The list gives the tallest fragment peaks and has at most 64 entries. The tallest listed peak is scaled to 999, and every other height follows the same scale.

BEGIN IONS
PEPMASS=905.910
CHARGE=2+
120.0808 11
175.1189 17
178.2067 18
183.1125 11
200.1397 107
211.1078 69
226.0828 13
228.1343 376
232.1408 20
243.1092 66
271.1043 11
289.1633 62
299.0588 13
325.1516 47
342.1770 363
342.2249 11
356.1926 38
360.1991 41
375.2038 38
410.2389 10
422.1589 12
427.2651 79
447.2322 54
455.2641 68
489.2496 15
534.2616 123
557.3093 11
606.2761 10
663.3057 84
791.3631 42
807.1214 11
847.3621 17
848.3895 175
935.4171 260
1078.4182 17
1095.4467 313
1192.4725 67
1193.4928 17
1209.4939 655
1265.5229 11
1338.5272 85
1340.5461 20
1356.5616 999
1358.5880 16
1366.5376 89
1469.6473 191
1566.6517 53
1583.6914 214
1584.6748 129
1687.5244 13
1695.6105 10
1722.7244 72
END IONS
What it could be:
- VQNIFNC[Carbamidomethyl]SGQESSAGGR: 99%
PTMs: carbamidomethylation on C7; Theoretical neutral mass: 1809.8064 Da; Bond coverage: 15 of 16; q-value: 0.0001; Organism: Trichoplusia ni; Precursor neutral mass: 1809.805 Da; Order not shown by the fragments: V1-Q2
Matched peaks: imm. F at 120.0808; y1 at 175.1189; a2 at 200.1397; b2-NH3 at 211.1078; b2 at 228.1343; y2 at 232.1408; internal-QN at 243.1092; y3 at 289.1633; b3-NH3 at 325.1516; b3 at 342.1770; internal-QNI at 356.1926; y4 at 360.1991; internal-NIF at 375.2038; a4 at 427.2651; y5 at 447.2322; b4 at 455.2641; internal-NIFN at 489.2496; y6 at 534.2616; y7 at 663.3057; y8 at 791.3631; y9 at 848.3895; y10 at 935.4171; y11-NH3 at 1078.4182; y11 at 1095.4467; y12-NH3 at 1192.4725; y12 at 1209.4939; y13 at 1356.5616; y14 at 1469.6473; y15-NH3 at 1566.6517; y15 at 1583.6914

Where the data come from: The study covers Spodoptera frugiperda and Trichoplusia ni. Recorded for this sample: strain: High Five; material: cells; extract: tryptic peptides, high pH reversed-phase prefractionated; method: MaxQuant Andromeda peak list, HCD FTMS. Cleavage enzyme: trypsin. Processing: isotope clusters collapsed and converted to charge 1; other peaks left as measured.